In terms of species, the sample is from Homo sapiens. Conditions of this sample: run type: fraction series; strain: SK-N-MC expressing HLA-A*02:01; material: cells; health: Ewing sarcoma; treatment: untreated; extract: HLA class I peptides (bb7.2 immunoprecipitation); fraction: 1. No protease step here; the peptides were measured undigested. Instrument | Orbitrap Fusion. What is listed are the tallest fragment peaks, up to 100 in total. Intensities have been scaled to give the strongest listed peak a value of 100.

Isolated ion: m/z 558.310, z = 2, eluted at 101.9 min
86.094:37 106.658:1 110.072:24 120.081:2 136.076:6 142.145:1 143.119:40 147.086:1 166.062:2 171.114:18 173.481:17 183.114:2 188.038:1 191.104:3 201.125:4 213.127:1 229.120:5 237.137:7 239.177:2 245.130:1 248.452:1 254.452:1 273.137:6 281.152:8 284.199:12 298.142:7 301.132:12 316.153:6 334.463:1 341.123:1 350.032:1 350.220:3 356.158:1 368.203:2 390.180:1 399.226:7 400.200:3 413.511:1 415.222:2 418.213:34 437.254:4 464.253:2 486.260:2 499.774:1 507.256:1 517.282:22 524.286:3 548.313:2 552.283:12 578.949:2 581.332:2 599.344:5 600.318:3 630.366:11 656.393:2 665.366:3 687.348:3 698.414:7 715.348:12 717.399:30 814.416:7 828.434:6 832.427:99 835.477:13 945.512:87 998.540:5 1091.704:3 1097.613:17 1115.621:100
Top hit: GLIDSLVHYV, 0.99
Modified residues: none | Formula: C52H82N12O15 | Monoisotopic mass: 1114.6023 Da | Intensity explained: 80% | Bonds covered: 8 of 9 | Protein: Plakophilin-2 (PKP2, Q99959) | Location: 581-590 | Species: Homo sapiens | Measured neutral mass: 1114.605 Da | Stretches of unproven order: G1-L2
Peak labels:
110.072 → H immonium
136.076 → Y immonium
143.119 → a2
171.114 → b2
183.114 → internal-SL-H2O
201.125 → internal-SL
229.120 → internal-ID
237.137 → internal-VH
273.137 → internal-HY-CO
281.152 → y2
284.199 → b3
298.142 → internal-IDS-H2O
301.132 → internal-HY
316.153 → internal-IDS
350.220 → internal-LVH
399.226 → b4
400.200 → y3-H2O
415.222 → internal-DSLV
418.213 → y3
437.254 → internal-SLVH
464.253 → y8-H2O^2
486.260 → b5
499.774 → b9^2
517.282 → y4
581.332 → b6-H2O
599.344 → b6
630.366 → y5
698.414 → b7
717.399 → y6
814.416 → y7-H2O
832.427 → y7
835.477 → b8
945.512 → y8
998.540 → b9
1115.621 → precursor